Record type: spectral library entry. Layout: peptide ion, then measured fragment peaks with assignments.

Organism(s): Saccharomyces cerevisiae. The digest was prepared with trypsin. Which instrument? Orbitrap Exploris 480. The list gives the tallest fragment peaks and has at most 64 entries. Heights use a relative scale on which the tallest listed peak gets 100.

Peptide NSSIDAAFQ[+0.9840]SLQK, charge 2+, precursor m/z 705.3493
101.071 5 Q immonium
105.070 4
115.050 5
120.081 6 F immonium
129.067 7
129.102 14 y(1)-H2O
130.086 4 y(1)-NH3
131.085 7
147.113 12 y(1)
156.077 4
157.060 13
159.116 4
173.129 16 int. SI-CO
174.087 35 a(2)
184.072 8 b(2)-H2O
185.056 8 b(2)-NH3
187.071 5 int. DA
201.124 11 int. SI
202.082 70 b(2)
225.098 4
229.119 5 int. ID
240.136 5
242.150 6 int. LQ
253.093 19
254.077 14
257.161 11 y(2)-H2O
258.109 7 int. DAA
258.146 14 y(2)-NH3
270.146 4
271.104 59 b(3)-H2O
272.089 6 b(3)-NH3
275.171 16 y(2)
279.135 7
289.114 16 b(3)
298.141 4 int. SID-H2O
316.150 6 int. SID
384.188 11 b(4)-H2O
388.255 12 y(3)
403.182 4 int. SSID
440.216 6
475.288 31 y(4)
493.181 5
534.218 5
586.323 6 y(5)-H2O
587.283 5
603.244 5
604.332 20 y(5)
618.321 6
621.259 5
716.338 7
734.348 6
750.415 5
751.399 43 y(6)
765.391 12
821.449 4
822.439 47 y(7)
893.476 44 y(8)
990.502 6
991.481 5 y(9)-NH3
1007.516 5
1008.501 100 y(9)
1121.584 33 y(10)
1208.619 36 y(11)
1305.643 5
Est. probability: 99%

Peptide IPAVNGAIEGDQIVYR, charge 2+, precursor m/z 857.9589
107.049 7
107.085 5
117.070 7
119.086 6
123.081 8
131.086 10
133.101 5
141.103 16
145.101 5
149.096 9
153.090 6
169.098 50
171.115 5
175.118 14 y(1)
177.090 6
183.149 15 a(2)
193.123 6
211.145 29 b(2)
219.139 5
243.109 6 int. NGA
247.135 5
268.166 35 int. PAV
270.110 5
282.181 38 b(3)
288.120 7
338.183 11 y(2)
353.256 17 a(4)
356.193 5 int. NGAI
381.251 12 b(4)
382.210 14 int. PAVN
437.255 11 y(3)
493.243 6
495.292 8 b(5)
510.267 9 int. PAVNGA
606.330 7 b(7)-NH3
623.350 10 b(7)
650.706 5
665.339 9
678.394 30 y(5)
679.384 18
792.909 11 y(15)-NH3^2+
793.401 15
801.415 10 y(15)^2+
801.917 47
849.946 9
850.441 33 y(7)
979.482 42 y(8)
1092.570 34 y(9)
1093.574 42 y(9) 13C
1163.598 18 y(10)
1164.606 20 y(10) 13C
1220.632 34 y(11)
1221.627 56
1317.642 5 y(12)-NH3
1318.649 8 y(12)-NH3 13C
1329.663 35
1334.673 65 y(12)
1335.672 100 y(12) 13C
1433.734 15 y(13)
1434.736 34
1488.772 6
1504.784 20 y(14)
1505.784 41
1602.836 10
Est. probability: 99%